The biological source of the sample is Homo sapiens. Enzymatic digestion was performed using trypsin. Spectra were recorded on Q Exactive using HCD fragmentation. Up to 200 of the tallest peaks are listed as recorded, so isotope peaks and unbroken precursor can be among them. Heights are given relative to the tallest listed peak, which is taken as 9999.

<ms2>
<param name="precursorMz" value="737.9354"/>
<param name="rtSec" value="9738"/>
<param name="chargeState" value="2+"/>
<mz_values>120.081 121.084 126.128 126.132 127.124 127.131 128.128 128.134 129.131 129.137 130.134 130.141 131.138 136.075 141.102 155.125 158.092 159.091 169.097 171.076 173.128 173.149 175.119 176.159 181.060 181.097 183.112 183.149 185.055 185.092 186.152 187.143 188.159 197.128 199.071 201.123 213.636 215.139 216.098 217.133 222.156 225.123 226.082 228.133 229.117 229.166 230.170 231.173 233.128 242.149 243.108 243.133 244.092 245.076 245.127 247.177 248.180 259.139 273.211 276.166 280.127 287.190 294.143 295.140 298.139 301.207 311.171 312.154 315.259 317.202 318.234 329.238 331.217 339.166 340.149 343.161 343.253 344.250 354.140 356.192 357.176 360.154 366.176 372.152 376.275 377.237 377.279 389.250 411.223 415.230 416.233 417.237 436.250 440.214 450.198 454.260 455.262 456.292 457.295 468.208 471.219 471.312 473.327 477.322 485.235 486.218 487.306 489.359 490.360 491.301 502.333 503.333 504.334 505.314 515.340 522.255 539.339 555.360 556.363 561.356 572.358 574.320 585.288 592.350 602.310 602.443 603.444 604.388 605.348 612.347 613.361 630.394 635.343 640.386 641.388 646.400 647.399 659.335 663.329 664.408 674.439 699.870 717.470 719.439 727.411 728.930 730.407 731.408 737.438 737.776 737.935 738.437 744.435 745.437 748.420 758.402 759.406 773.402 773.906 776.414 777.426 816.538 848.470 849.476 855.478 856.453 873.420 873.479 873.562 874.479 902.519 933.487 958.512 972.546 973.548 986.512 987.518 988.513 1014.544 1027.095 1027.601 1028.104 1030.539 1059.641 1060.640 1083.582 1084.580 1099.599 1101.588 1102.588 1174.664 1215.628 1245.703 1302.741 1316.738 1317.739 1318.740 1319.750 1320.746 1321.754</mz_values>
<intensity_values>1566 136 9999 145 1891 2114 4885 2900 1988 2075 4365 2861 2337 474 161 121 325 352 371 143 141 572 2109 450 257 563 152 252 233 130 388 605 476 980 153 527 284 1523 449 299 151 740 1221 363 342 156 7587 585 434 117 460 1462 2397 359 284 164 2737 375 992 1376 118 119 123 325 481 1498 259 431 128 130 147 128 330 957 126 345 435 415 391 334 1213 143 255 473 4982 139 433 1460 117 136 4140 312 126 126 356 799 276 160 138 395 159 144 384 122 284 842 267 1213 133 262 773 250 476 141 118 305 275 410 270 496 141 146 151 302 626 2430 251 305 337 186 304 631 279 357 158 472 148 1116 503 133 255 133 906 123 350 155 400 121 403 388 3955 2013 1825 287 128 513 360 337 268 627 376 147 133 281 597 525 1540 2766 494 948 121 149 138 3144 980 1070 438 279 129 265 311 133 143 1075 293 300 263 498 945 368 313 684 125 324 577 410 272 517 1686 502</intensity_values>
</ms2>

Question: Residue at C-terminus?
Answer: Lysine [K].

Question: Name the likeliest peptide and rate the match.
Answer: [+229.1629]-ADWGVDLLK[+229.1629]
Match confidence: 0.99
Other contenders: none

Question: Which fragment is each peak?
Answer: 376.275: y1; 489.359: y2; 602.443: y3; 717.470: y4; 816.538: y5; 873.562: y6; 1059.641: y7; 1174.664: y8; 301.207: b1; 416.233: b2; 602.310: b3; 659.335: b4; 758.402: b5; 986.512: b7; 1099.599: b8; 273.211: a1; 574.320: a3; 730.407: a5; 958.512: a7; 728.930: prec-H2O(2+); 737.935: prec(2+); 159.091: immonium W; 230.170: whole tag; 126.128: reporter ion; 126.132: reporter ion; 127.124: reporter ion; 127.131: reporter ion; 128.128: reporter ion; 128.134: reporter ion; 129.131: reporter ion; 129.137: reporter ion; 130.134: reporter ion; 130.141: reporter ion; 131.138: reporter ion; 231.173: whole tag+i; 377.279: y1+i; 417.237: b2+i; 490.360: y2+i; 603.444: y3+i; 731.408: a5+i; 738.437: prec(2+)+i; 759.406: b5+i; 987.518: b7+i; 988.513: b7+2i; 1060.640: y7+i